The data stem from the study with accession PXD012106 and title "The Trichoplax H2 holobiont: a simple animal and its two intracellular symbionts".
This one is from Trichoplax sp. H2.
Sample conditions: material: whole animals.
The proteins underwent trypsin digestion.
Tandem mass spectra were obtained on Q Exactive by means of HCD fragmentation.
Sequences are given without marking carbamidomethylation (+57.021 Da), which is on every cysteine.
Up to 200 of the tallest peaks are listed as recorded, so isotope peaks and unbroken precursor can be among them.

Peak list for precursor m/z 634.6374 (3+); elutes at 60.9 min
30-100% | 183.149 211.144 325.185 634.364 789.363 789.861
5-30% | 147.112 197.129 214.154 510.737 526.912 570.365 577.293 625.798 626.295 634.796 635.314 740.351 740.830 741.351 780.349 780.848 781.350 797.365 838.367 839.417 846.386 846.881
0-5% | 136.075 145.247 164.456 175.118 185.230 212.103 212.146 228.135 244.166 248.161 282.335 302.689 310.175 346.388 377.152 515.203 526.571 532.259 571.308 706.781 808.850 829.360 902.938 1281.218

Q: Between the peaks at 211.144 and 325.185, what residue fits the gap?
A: Between the peaks lies a gap of 114.041, matching asparagine (N), for which the residue mass is 114.043.

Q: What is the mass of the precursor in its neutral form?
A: The value is 1900.890 Da, the product of (m/z − 1.00728) and 3.

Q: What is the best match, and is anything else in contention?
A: {"PLNPSNSESHVYNNTTK": "near certain, 99%"}

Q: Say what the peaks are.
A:
147.112  y1
248.161  y2
577.293  y5
740.351  y6
839.417  y7
532.259  y9(2+)
740.830  y13(2+)
789.363  y14(2+)
846.386  y15(2+)
902.938  y16(2+)
211.144  b2
325.185  b3
780.349  y14-H2O(2+)
780.848  y14-NH3(2+)
183.149  a2
212.103  internal-NP
228.135  internal-LN
136.075  Imm-Y
212.146  b2 13C
741.351  y6 13C
781.350  y14-NH3(2+) 13C
789.861  y14(2+) 13C
846.881  y15(2+) 13C

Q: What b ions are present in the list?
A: b2 and b3.

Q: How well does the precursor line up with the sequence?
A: The theoretical m/z is 634.6378, which gives an error of -0.6 ppm.